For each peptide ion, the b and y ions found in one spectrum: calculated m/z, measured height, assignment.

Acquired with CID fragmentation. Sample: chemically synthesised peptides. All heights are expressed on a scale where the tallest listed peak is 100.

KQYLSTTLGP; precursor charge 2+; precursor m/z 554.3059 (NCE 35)
173.092 25 y2
257.161 2 b2
286.176 8 y3
387.224 7 y4
420.224 9 b3
468.263 2 b8^2
488.271 29 y5
496.774 19 b9^2
533.308 54 b4
575.304 30 y6
620.340 27 b5
688.388 9 y7
721.388 11 b6
822.436 20 b7
851.451 8 y8
935.520 100 b8
992.541 68 b9

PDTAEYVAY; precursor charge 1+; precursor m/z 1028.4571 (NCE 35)
314.135 8 b3
385.172 7 b4
514.214 27 b5
515.250 2 y4
644.293 1 y5
677.278 65 b6
776.346 91 b7
816.377 1 y7
847.383 100 b8

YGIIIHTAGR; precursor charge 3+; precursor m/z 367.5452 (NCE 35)
221.092 17 b2
271.146 8 y5^2
303.178 2 y3
327.688 15 y6^2
334.176 7 b3
349.205 4 b6^2
384.230 27 y7^2
404.225 8 y4
440.772 58 y8^2
447.260 2 b4
469.283 100 y9^2
541.284 4 y5
654.368 2 y6

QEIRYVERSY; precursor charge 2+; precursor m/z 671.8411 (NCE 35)
258.108 1 b2
269.113 3 y2
345.682 2 b5^2
408.698 3 y6^2
425.214 15 y3
486.749 8 y7^2
527.294 3 b4
537.788 18 b8^2
543.291 100 y8^2
554.257 6 y4
581.304 28 b9^2
607.812 3 y9^2
653.325 14 y5
789.425 3 b6
816.389 13 y6
918.468 12 b7

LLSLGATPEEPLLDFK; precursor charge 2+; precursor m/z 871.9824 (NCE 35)
294.181 2 y2
409.208 5 y3
522.292 1 y4
544.287 1 y9^2
555.350 3 b6
656.398 12 b7
715.382 6 y13^2
732.429 12 y6
758.898 10 y14^2
861.472 2 y7
990.514 1 y8
1011.536 4 b10
1087.567 100 y9
1188.615 30 y10
1221.672 1 b12
1259.652 9 y11
1316.673 19 y12
1334.757 3 b13
1449.784 4 b14
1516.789 1 y14

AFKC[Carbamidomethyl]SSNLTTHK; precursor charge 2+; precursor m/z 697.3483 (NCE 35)
284.172 6 y2
347.208 5 b3
385.219 9 y3
398.176 5 b7^2
444.233 2 y8^2
454.718 1 b8^2
486.267 18 y4
505.242 2 b9^2
507.238 26 b4
524.248 15 y9^2
555.766 9 b10^2
588.296 90 y10^2
594.270 9 b5
599.351 9 y5
624.296 23 b11^2
661.830 26 y11^2
681.302 10 b6
713.394 11 y6
795.345 4 b7
800.426 17 y7
887.458 54 y8
908.429 13 b8
1009.477 9 b9
1047.489 100 y9
1110.525 11 b10
1175.584 11 y10
1247.584 10 b11

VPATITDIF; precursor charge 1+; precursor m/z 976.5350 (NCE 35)
369.213 2 b4
482.297 12 b5
583.345 5 b6
608.329 1 y5
698.372 60 b7
709.377 2 y6
811.456 100 b8
877.467 4 y8